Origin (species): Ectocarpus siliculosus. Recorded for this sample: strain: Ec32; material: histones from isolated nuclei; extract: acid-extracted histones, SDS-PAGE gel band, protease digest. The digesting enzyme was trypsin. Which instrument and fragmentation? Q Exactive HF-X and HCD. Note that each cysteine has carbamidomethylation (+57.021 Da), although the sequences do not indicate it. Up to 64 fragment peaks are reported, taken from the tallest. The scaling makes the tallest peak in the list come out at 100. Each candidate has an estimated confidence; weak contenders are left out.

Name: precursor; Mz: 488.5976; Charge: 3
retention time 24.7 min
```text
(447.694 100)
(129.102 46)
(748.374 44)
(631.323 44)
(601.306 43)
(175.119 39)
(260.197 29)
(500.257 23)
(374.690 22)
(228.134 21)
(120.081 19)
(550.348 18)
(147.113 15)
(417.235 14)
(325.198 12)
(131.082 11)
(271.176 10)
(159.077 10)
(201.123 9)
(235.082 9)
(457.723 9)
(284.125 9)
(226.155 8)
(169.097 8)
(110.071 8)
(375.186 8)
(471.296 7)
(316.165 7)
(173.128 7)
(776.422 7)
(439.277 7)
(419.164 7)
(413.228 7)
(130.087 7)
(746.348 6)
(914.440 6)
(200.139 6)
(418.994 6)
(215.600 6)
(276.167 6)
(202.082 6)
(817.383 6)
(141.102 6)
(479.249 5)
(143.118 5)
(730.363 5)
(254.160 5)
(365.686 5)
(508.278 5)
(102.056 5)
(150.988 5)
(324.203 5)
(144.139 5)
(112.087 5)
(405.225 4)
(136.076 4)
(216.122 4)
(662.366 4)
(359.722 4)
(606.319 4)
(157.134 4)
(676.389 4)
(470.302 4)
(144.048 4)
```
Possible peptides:
1) RPAPKPADPEMVR [high, 99%]
Chemical formula: C63H106N20O18S
Calculated monoisotopic mass: 1462.7715 Da
Explained intensity: 25%
Cleavages seen: 8 of 12
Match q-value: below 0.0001
Protein match: CS domain-containing protein (Esi_0000_0477, D8LBI6)
Protein positions: 180-192
Species: Ectocarpus siliculosus
Measured neutral mass: 1462.771 Da
Ion assignments:
102.056  immonium E
112.087  immonium R-NH3
175.119  y1
254.160  b2
284.125  int PAD
316.165  y5 2+
324.203  b6 2+
325.198  b3
359.722  b7 2+
405.225  y3
417.235  b8 2+
457.723  y8 2+
550.348  b5
631.323  y5
746.348  y6
817.383  y7
914.440  y8
Probably mixed in: GGIFTSHTR/2 at m/z 488.25, with b3 228.134, y2 276.167, y3 413.228, y4 500.257, y5 601.306, y6 748.374